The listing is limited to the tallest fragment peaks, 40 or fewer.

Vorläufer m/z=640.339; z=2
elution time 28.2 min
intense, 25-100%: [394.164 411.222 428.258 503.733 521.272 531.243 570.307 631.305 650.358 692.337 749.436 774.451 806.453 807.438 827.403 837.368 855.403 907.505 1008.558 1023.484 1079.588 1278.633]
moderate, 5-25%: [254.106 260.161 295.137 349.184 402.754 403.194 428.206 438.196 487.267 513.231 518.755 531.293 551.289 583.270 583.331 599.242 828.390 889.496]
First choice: EAATTGVVNYVR (secure, 99%)
Modified residues: none | Explained intensity: 37% | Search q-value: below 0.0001 | Protein match: Phospholipid-lipopolysaccharide ABC transporter (CCNA_00307, A0A0H3C504) | Location: 140-151 | Order taken from the database: E1-A2, N9-R12
Explained peaks:
m/z 1008.558: y9
m/z 907.505: y8
m/z 806.453: y7
m/z 650.358: y5
m/z 749.436: y6
m/z 531.243: b6
m/z 1079.588: y10
m/z 513.231: b6-H2O
m/z 551.289: y4
m/z 531.293: y10-H2O^2+
m/z 889.496: y8-H2O

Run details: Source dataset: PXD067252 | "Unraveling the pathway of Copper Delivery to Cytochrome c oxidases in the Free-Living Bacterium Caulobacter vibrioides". Derived from Caulobacter vibrioides NA1000. Recorded for this sample: strain: NA1000; material: whole cells. The digesting enzyme was trypsin. Acquisition instrument: timsTOF Pro.